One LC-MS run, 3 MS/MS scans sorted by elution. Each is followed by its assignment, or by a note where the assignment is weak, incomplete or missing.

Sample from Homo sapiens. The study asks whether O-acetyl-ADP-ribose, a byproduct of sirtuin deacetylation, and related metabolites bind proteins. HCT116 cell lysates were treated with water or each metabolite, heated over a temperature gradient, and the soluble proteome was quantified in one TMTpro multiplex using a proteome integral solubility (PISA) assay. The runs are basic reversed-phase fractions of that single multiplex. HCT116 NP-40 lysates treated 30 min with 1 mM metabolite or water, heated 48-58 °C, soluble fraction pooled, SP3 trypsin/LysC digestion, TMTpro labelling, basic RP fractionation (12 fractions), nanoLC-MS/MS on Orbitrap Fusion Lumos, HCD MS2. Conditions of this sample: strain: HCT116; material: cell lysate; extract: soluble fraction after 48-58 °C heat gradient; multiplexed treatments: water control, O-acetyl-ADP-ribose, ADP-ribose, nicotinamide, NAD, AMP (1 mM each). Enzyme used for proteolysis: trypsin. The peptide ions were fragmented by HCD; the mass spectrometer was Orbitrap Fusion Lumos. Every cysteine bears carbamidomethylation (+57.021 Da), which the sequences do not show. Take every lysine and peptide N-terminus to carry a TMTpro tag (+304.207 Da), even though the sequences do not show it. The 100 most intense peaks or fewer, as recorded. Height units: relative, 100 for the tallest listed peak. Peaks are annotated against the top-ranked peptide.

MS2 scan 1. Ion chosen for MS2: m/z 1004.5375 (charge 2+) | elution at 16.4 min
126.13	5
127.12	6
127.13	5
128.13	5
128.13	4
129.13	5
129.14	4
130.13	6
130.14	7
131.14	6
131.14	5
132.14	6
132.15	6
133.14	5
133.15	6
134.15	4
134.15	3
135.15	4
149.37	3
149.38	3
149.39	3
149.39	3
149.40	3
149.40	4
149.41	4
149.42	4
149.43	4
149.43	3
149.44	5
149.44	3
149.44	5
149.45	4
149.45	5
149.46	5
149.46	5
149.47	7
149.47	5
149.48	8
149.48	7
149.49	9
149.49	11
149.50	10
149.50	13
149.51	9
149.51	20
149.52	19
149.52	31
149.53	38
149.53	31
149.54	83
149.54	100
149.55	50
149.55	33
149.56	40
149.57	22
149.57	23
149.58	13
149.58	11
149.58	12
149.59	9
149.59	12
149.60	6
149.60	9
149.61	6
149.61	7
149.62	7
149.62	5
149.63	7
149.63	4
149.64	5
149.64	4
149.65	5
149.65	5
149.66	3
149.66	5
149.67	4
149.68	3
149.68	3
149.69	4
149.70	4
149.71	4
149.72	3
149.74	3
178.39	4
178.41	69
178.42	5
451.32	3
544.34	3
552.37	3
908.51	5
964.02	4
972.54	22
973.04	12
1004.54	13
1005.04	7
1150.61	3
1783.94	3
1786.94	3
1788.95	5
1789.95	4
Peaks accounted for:
- 126.13: tag reporter
- 127.12: tag reporter
- 127.13: tag reporter
- 128.13: tag reporter
- 128.13: tag reporter
- 129.13: tag reporter
- 129.14: tag reporter
- 130.13: tag reporter
- 130.14: tag reporter
- 131.14: tag reporter
- 131.14: tag reporter
- 132.14: tag reporter
- 132.15: tag reporter
- 133.14: tag reporter
- 133.15: tag reporter
- 134.15: tag reporter
- 134.15: tag reporter
- 135.15: tag reporter
- 451.32: y1
- 544.34: b3-64
- 552.37: y2
- 908.51: y5
- 972.54: precursor-64(2+)
- 973.04: precursor-64(2+) 13C
- 1004.54: precursor(2+)
- 1005.04: precursor(2+) 13C
- 1150.61: b8-64
Potential peptides:
- M(ox)GVYETVNQNTK | 30%

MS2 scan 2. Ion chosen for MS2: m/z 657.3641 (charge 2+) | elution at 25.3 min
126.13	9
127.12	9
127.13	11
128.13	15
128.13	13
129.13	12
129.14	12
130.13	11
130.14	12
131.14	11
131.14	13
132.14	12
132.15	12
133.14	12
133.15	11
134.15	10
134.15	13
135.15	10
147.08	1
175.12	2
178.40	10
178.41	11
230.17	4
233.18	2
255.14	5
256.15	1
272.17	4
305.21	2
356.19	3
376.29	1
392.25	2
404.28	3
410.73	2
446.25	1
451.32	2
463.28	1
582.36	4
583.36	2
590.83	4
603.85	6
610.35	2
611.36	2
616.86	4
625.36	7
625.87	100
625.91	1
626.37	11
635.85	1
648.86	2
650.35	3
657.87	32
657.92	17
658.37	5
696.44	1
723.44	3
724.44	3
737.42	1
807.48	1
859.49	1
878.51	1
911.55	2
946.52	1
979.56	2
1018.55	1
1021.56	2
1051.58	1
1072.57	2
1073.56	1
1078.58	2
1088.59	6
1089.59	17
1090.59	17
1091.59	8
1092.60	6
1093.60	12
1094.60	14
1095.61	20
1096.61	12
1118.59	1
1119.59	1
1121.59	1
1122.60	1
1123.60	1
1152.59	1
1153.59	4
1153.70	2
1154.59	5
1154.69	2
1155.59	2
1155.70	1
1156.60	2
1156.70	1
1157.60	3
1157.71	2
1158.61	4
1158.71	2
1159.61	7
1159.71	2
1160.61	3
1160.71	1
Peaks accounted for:
- 126.13: tag reporter
- 127.12: tag reporter
- 127.13: tag reporter
- 128.13: tag reporter
- 128.13: tag reporter
- 129.13: tag reporter
- 129.14: tag reporter
- 130.13: tag reporter
- 130.14: tag reporter
- 131.14: tag reporter
- 131.14: tag reporter
- 132.14: tag reporter
- 132.15: tag reporter
- 133.14: tag reporter
- 133.15: tag reporter
- 134.15: tag reporter
- 134.15: tag reporter
- 135.15: tag reporter
- 175.12: y1
- 255.14: y2-17
- 256.15: y2-17 13C
- 272.17: y2
- 305.21: tag ion
- 356.19: y3-17
- 392.25: b1
- 463.28: b2
- 582.36: a3
- 583.36: a3 13C
- 610.35: b3
- 625.36: precursor-64(2+)
- 723.44: b4
- 1121.59: b8-18
- 1122.60: b8-18 13C
- 1123.60: b8-18 13C2
Potential peptides:
- SAFLM(ox)ATPR | 90%
Bonds covered: 6 of 8

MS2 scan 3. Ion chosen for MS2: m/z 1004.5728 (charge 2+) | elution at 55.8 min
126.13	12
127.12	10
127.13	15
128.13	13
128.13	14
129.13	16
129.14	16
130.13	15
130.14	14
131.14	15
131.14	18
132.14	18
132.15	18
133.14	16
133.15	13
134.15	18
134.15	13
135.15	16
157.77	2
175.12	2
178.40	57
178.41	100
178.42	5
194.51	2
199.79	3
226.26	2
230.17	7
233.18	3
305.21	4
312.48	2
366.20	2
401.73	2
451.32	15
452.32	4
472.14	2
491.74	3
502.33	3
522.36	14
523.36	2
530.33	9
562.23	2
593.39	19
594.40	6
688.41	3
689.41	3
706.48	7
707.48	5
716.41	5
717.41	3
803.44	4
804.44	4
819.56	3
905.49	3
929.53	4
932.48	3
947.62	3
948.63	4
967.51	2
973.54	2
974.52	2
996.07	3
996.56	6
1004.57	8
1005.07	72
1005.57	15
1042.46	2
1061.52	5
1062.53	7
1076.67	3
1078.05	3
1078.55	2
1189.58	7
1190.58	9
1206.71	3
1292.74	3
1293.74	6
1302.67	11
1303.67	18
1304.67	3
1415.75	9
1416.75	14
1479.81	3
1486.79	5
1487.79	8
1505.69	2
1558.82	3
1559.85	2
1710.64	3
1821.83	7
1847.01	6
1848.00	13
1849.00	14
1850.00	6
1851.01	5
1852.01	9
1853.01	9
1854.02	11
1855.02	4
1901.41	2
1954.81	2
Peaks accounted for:
- 126.13: tag reporter
- 127.12: tag reporter
- 127.13: tag reporter
- 128.13: tag reporter
- 128.13: tag reporter
- 129.13: tag reporter
- 129.14: tag reporter
- 130.13: tag reporter
- 130.14: tag reporter
- 131.14: tag reporter
- 131.14: tag reporter
- 132.14: tag reporter
- 132.15: tag reporter
- 133.14: tag reporter
- 133.15: tag reporter
- 134.15: tag reporter
- 134.15: tag reporter
- 135.15: tag reporter
- 305.21: tag ion
- 451.32: y1
- 452.32: y1 13C
- 502.33: a2
- 522.36: y2
- 523.36: y2 13C
- 530.33: b2
- 593.39: y3
- 594.40: y3 13C
- 688.41: a3
- 689.41: a3 13C
- 706.48: y4
- 707.48: y4 13C
- 716.41: b3
- 717.41: b3 13C
- 803.44: b4
- 804.44: b4 13C
- 819.56: y5
- 932.48: b5
- 947.62: y6
- 948.63: y6 13C
- 996.07: precursor-17(2+)
- 996.56: precursor-17(2+) 13C
- 1004.57: precursor(2+)
- 1061.52: b6
- 1076.67: y7
- 1189.58: b7
- 1190.58: b7 13C
- 1292.74: y9
- 1302.67: b8
- 1415.75: b9
- 1416.75: b9 13C
- 1486.79: b10
- 1487.79: b10 13C
Potential peptides:
- PQWSEEQLIAAK | 99%
Bonds covered: 10 of 11